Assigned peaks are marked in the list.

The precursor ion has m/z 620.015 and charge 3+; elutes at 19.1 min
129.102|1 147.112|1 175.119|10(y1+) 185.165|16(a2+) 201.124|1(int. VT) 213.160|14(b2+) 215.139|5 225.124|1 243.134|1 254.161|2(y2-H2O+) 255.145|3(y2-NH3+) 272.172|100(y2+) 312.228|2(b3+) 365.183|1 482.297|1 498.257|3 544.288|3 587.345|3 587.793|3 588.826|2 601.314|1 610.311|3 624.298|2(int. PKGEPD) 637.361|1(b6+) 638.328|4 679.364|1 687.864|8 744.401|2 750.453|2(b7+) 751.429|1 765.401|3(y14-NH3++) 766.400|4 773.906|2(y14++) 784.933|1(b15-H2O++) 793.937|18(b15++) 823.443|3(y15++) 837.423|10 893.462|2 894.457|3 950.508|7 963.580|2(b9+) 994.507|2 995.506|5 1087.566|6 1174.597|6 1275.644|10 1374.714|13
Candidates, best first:
- VIVTSHLGRPKGEPDPR (prob. 0.90)
Formula: C81H136N26O24
Theoretical neutral mass: 1857.0221 Da
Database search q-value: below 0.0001
From protein: Phosphoglycerate kinase (pgk, Q0RH06)
Protein's organism: Frankia alni
Precursor neutral mass: 1857.023 Da

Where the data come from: Organism of origin: Frankia alni ACN14a. Cleaved with trypsin. The data come from Q Exactive.